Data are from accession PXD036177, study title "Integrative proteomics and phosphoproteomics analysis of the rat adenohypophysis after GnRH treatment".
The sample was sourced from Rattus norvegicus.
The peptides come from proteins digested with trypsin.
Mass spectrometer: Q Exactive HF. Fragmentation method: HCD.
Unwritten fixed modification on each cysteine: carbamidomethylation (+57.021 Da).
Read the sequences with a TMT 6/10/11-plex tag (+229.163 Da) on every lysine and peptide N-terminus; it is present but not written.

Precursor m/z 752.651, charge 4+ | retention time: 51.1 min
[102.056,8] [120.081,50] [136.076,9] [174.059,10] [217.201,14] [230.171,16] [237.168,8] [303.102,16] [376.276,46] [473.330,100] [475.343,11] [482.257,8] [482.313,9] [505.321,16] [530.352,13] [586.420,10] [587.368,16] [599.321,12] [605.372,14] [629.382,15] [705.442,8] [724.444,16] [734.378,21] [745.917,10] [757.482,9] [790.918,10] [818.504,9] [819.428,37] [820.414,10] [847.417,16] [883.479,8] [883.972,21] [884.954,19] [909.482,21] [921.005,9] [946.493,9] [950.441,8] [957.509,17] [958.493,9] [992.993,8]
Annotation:
| m/z | ion |
|---|---|
| 376.276 | y1 +K |
| 473.330 | y2 +P |
| 237.168 | y2++ |
| 587.368 | y3 +N |
| 757.482 | y5 +GL |
| 734.378 | b11++ |
| 790.918 | b12++ +I |
| 819.428 | b13++ +G |
| 884.954 | b14++ +M |
| 958.493 | b15++ +F |
| 992.993 | b16-H2O++ |
| 102.056 | imm(E) |
| 120.081 | imm(F) |
| 230.171 | cleaved tag |
Top hit: TPGTWSHITEQIGMFSFTGLNPK
Reliability: fairly high, 90%
Modifications: only the fixed ones; Calculated mass: 3006.5679 Da; Share of listed intensity explained: 53%; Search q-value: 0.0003; Protein match: Aspartate aminotransferase, cytoplasmic (Got1, P13221); Location: 347-369